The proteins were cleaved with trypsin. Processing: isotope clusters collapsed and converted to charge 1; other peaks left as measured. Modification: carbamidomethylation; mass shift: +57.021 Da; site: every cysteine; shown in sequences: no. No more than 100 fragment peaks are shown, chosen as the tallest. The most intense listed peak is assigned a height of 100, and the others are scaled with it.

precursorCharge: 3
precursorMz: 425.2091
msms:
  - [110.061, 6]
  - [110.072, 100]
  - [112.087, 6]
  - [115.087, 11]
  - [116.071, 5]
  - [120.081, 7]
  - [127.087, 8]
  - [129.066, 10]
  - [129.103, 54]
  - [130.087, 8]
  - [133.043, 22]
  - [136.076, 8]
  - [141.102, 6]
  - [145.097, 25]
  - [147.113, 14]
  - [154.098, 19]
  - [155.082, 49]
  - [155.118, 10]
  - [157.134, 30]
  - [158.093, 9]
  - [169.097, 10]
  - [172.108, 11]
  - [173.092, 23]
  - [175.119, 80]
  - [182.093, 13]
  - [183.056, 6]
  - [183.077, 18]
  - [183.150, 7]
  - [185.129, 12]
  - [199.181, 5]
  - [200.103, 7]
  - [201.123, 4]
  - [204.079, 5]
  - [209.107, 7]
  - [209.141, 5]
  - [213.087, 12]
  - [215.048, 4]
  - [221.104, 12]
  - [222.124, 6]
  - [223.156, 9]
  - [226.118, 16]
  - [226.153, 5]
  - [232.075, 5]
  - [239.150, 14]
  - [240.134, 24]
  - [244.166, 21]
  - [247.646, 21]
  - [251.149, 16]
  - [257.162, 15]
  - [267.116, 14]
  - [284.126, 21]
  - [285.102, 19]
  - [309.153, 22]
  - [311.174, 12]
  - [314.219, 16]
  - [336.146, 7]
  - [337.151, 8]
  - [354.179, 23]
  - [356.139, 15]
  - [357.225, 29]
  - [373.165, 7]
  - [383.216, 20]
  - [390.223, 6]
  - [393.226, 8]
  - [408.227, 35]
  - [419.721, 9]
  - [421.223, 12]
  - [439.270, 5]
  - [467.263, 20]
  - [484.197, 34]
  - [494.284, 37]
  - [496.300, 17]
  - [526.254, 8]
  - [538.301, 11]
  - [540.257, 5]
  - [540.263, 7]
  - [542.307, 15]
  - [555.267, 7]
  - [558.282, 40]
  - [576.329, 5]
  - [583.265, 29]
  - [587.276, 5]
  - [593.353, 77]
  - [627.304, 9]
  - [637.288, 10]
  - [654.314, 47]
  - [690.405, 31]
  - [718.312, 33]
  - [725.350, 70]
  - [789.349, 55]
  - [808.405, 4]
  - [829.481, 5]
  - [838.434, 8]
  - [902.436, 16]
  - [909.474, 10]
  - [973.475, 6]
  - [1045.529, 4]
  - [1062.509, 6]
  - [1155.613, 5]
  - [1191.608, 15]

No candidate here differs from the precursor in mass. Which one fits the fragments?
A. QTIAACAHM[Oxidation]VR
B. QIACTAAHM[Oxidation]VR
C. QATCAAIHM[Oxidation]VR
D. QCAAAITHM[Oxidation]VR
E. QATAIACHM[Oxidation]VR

Option E. The matched b and y ions number 4 for A, 3 for B, 5 for C, 3 for D and 8 for E.

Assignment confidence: high
Peak annotations:
175.119	y1+
421.223	y3+
558.282	y4+
718.312	y5+
789.349	y6+
902.436	y7+
973.475	y8+
200.103	b2+
158.093	y1-NH3+
257.162	y2-NH3+
357.225	y3-CH4SO+
494.284	y4-CH4SO+
654.314	y5-CH4SO+
725.350	y6-CH4SO+
838.434	y7-CH4SO+
909.474	y8-CH4SO+
182.093	b2-H2O+
183.077	b2-NH3+
284.126	b3-NH3+
354.179	b4-H2O+
467.263	b5-H2O+
538.301	b6-H2O+
172.108	a2+
110.072	immonium H
112.087	immonium R-NH3
133.043	immonium C(cam)